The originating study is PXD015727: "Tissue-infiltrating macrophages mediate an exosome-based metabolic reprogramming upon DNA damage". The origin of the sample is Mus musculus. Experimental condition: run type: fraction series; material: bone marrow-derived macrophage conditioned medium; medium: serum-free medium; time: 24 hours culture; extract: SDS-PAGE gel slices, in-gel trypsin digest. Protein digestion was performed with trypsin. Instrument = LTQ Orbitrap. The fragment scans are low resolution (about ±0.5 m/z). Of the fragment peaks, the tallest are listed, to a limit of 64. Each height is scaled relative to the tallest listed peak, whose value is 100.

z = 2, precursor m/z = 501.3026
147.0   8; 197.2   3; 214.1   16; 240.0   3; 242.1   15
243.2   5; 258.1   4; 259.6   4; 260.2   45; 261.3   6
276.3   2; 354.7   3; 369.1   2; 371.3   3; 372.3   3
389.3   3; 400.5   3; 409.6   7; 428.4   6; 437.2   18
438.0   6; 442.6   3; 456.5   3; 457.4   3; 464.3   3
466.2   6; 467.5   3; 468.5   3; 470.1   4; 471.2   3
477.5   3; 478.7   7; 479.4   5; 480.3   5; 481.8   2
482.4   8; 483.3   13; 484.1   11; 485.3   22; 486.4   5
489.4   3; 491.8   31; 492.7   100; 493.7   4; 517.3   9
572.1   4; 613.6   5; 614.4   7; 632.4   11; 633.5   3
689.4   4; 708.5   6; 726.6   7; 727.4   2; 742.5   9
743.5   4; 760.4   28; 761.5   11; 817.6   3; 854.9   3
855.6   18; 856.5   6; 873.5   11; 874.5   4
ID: [Carbamidomethyl]-ALKDKIEK
Reliability: 60%
Alternative assignments: KLQDKIEK - 30%
Precursor neutral mass: 1000.591 Da
Explained peaks under the best match: 492.7 [prec-H2O++], 760.4 [y_6], 485.3 [b_4], 855.6 [b_7 or y_7-H2O], 437.2 [y_7++], 214.1 [a_2], 242.1 [b_2], 761.5 [y_6 isotope], 632.4 [y_5], 873.5 [y_7], 742.5 [y_6-H2O], 517.3 [y_4], 147.0 [y_1], 614.4 [y_5-H2O], 726.6 [b_6], 708.5 [b_6-H2O], 486.4 [b_4 isotope], 743.5 [y_6-H2O isotope], 874.5 [y_7 isotope], 258.1 [y_2-H2O], 633.5 [y_5 isotope], 389.3 [y_3], 727.4 [b_6 isotope]